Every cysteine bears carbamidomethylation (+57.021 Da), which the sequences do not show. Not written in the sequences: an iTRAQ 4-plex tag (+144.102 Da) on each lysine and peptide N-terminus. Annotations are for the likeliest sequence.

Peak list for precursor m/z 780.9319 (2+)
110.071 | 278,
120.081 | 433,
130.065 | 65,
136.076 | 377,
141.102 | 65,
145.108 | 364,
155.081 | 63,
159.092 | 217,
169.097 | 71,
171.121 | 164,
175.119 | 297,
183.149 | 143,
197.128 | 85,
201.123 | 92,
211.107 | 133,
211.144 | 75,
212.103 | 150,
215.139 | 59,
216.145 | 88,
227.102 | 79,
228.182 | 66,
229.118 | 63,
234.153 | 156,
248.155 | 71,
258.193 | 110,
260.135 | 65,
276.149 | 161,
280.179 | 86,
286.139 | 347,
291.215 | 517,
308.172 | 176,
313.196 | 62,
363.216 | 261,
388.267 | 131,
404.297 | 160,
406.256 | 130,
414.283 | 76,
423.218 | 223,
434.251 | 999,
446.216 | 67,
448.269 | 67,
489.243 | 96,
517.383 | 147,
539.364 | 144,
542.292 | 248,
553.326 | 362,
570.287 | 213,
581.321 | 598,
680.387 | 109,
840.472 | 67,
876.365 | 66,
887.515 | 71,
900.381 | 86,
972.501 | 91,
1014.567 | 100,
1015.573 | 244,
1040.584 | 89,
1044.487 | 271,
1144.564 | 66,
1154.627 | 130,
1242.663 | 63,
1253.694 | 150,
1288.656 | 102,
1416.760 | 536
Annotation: 291.215 y1, 404.297 y2, 517.383 y3, 840.472 y5, 1040.584 y7, 1154.627 y8, 1253.694 y9, 308.172 b1, 1044.487 b7, 280.179 a1, 136.076 immonium Y, 159.092 immonium W, 145.108 tag ion
Best hit: YVNSIWDLLK plus a sodium ion in place of a proton (+21.982 Da), site not determined
Est. probability: 0.90
Observed mass: 1559.849 Da

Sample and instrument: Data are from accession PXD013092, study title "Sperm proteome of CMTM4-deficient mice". Source species: Mus musculus. Sample details: material: sperm; itraq mix: Cmtm4 knockout and wild type. The sample was digested using trypsin. MS instrument: Q Exactive.